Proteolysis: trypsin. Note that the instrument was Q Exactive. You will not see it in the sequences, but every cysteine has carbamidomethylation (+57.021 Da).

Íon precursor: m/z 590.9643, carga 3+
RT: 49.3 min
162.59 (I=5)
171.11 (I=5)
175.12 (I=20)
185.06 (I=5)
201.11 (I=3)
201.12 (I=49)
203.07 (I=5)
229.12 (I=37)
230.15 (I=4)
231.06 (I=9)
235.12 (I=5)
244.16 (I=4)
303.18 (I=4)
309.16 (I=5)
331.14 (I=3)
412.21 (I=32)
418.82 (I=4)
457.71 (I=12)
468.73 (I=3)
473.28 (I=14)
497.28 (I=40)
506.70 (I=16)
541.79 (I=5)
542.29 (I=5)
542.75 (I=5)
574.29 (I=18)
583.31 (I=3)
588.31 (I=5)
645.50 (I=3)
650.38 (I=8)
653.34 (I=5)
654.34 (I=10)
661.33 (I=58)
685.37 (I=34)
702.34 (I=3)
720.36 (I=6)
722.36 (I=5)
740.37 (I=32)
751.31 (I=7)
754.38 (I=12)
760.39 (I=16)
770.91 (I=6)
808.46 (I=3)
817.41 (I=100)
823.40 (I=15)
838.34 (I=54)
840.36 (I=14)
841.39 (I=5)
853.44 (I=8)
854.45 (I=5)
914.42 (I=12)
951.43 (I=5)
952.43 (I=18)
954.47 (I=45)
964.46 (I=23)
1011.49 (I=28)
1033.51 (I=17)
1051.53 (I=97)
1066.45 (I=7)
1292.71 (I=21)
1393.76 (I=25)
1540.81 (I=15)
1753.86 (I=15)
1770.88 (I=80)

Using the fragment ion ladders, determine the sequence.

The 3+ precursor ion, m/z 590.9643, has neutral mass 1769.871 Da.

y series, read from the C-terminus, beginning at water plus a proton (19.018):
y1 175.12: +156.10 = R
y 574.29: +399.17 = a stretch that the mass alone does not identify
y 661.33: +87.04 = S
y 760.39: +99.06 = V
y 1051.53: +291.14 = a mass that would fit K + Y, or Q + Y
y 1292.71: +241.18 = a mass that would fit K + L/I
y 1393.76: +101.05 = T
y 1540.81: +147.05 = F
Delta mass, final y ion to intact peptide (MH+): 230.07 = tentatively D + D

b series (read from the N-terminus; start 1.007, a proton):
b2 231.06: +230.05 = tentatively D + D
b 720.36: +489.30 = a stretch that the mass alone does not identify
b 817.41: +97.05 = P
b 954.47: +137.06 = H
b 1011.49: +57.02 = G

What the steps support is <gap 230.05>FT<gap 241.18>PHGVS<gap 399.17>R; they leave the rest open.

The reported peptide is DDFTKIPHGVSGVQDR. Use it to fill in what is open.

230.05 = DD (calculated 230.054)
241.18 = KI (calculated 241.179)
399.17 = GVQD (calculated 399.175)
Calculated mass 1769.870 Da; observed 1769.871 Da.

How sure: very strong, 99%
Assigned peaks: y1 at 175.12; y5 at 574.29; y6 at 661.33; y7 at 760.39; y10 at 1051.53; y12 at 1292.71; y13 at 1393.76; y14 at 1540.81; y14(2+) at 770.91; b2 at 231.06; b6 at 720.36; b7 at 817.41; b8 at 954.47; b9 at 1011.49; y10-H2O at 1033.51; b6-H2O at 702.34; b8-H2O(2+) at 468.73; a2 at 203.07; precursor at 1770.88; int(TK) at 230.15; int(PH) at 235.12